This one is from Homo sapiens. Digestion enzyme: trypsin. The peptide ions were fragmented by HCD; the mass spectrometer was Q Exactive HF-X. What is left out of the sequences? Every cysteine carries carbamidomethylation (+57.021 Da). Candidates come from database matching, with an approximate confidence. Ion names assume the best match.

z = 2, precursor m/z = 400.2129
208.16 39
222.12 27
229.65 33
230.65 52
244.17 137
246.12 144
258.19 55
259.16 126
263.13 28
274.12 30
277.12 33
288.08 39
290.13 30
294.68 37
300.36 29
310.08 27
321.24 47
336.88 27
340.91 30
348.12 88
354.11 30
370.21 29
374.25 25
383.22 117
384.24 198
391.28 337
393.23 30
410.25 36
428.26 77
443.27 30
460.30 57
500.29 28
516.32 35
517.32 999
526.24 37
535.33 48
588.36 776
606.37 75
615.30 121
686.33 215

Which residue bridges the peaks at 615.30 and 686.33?
gap=71.03; residue=alanine (A); residue mass=71.04

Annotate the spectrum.
- 230.65: y4-H3PO4 2+
- 259.16: y5-H3PO4 2+
- 294.68: y6-H3PO4 2+
- 374.25: y3-NH3
- 391.28: y3
- 460.30: y4-H3PO4
- 517.32: y5-H3PO4
- 588.36: y6-H3PO4
- 615.30: y5
- 686.33: y6

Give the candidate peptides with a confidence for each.
LAGS[+79.9663]PIR[+6.0201] [very high, 99%]

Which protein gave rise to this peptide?
MAP kinase-activating death domain protein (MADD, Q8WXG6), residues 1267 to 1273.

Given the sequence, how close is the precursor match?
The calculated m/z comes out at 400.2121, for an error of +2.0 ppm.

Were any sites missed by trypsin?
Zero.